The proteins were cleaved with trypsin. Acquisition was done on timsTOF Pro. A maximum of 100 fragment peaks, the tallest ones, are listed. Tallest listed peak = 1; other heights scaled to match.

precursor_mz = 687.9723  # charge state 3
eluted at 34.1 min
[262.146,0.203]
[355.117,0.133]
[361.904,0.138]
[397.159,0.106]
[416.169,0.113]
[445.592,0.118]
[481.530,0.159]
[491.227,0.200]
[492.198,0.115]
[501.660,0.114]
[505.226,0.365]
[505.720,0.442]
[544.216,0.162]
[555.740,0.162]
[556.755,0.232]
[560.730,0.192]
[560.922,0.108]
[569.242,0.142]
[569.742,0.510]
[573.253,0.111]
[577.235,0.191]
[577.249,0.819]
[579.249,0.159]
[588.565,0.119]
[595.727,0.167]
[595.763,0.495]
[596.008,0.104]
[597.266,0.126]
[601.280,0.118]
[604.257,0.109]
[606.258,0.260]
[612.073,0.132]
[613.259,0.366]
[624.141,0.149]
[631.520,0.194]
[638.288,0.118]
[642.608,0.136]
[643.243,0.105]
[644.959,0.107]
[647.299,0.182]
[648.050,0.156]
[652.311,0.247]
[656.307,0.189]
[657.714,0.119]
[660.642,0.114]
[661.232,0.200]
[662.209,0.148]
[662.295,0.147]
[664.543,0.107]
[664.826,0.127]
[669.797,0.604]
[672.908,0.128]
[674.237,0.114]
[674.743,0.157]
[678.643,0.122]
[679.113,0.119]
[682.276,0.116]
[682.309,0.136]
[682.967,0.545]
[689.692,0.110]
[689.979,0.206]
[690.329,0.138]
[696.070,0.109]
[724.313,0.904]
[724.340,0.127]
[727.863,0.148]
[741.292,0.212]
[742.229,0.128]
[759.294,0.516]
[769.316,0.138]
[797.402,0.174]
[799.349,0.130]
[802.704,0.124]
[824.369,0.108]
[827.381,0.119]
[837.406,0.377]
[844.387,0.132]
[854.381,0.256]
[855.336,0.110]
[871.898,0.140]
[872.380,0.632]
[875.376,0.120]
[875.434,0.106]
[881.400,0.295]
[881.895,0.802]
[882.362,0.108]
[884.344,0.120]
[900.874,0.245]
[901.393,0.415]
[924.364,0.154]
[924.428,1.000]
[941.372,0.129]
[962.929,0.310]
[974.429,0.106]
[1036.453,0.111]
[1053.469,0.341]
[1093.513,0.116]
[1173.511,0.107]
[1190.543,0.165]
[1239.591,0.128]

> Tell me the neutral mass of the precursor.
2060.895 Da, which is the difference m/z − 1.00728 multiplied by 3.

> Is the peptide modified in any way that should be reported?
No, none to report.

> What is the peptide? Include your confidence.
HYNEQSLHESLFGEESR
Match confidence: almost certain
Close rivals: none in contention

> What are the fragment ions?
{"262.146": "y2", "577.249": "y5", "724.313": "y6", "837.406": "y7", "924.428": "y8", "1053.469": "y9", "1190.543": "y10", "595.763": "y10 2+", "652.311": "y11 2+", "824.369": "y14 2+", "881.400": "y15 2+", "962.929": "y16 2+", "544.216": "b4", "759.294": "b6", "872.380": "b7", "505.226": "b8 2+", "569.742": "b9 2+", "613.259": "b10 2+", "669.797": "b11 2+", "900.874": "b15 2+", "1036.453": "y9-NH3", "1173.511": "y10-NH3", "397.159": "b3-H2O", "741.292": "b6-H2O", "854.381": "b7-H2O", "855.336": "b7-NH3", "560.730": "b9-H2O 2+", "604.257": "b10-H2O 2+", "844.387": "a7", "682.309": "parent-NH3 3+"}